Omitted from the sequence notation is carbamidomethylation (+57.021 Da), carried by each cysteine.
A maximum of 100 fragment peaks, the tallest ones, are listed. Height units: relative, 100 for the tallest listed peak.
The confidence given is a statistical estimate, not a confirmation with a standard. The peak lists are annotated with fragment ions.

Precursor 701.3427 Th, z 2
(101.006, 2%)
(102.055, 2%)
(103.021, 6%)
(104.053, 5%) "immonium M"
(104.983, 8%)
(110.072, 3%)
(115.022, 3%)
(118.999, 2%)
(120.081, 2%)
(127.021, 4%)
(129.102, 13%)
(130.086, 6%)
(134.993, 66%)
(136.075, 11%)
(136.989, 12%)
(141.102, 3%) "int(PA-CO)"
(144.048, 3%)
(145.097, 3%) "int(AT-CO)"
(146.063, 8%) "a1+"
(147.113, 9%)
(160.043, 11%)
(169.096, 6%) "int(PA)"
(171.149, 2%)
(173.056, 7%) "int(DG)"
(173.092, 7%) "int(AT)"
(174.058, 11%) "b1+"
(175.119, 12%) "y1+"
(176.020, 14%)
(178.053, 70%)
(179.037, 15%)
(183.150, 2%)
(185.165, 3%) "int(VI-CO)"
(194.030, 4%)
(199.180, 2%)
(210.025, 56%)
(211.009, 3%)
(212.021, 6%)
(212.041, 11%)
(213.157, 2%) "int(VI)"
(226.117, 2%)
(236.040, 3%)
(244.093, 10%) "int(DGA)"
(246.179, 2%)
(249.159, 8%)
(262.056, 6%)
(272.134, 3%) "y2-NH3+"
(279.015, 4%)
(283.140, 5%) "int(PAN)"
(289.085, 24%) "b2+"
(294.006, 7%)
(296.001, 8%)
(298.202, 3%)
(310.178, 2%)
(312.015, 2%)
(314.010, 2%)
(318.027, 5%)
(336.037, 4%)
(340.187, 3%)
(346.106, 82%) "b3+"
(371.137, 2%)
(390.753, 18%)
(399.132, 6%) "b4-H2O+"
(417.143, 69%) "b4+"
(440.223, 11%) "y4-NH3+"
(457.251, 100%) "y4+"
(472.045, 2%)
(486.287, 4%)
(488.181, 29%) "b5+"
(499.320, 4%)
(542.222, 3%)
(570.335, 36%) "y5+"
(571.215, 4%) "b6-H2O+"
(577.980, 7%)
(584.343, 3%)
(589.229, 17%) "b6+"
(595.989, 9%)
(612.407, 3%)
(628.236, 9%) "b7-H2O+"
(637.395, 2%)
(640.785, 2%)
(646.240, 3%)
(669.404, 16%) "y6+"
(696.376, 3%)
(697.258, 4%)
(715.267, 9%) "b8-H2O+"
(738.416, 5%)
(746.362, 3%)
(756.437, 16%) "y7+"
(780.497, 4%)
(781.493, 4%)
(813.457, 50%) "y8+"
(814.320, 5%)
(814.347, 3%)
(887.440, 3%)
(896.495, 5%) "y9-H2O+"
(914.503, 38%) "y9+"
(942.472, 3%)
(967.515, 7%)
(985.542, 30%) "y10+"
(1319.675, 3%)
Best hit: (+42.01)-MDGAATGSVIPANR
Posterior probability: 0.99
Modifications: acetylation on the N-terminus
Calculated monoisotopic mass: 1400.6718 Da
Precursor mass error: -0.7 ppm
Explained intensity: 55%
Protein: RNA helicase (LOC104214871, A0A1U7VDB3)
Protein positions: 1-14
Residues the ladder does not order: P11-N13

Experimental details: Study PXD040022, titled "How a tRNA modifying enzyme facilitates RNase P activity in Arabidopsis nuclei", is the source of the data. Sample origin: Nicotiana benthamiana. Recorded for this sample: material: leaves; extract: immunoprecipitation. The protease used was trypsin. Analysis was carried out on Q Exactive.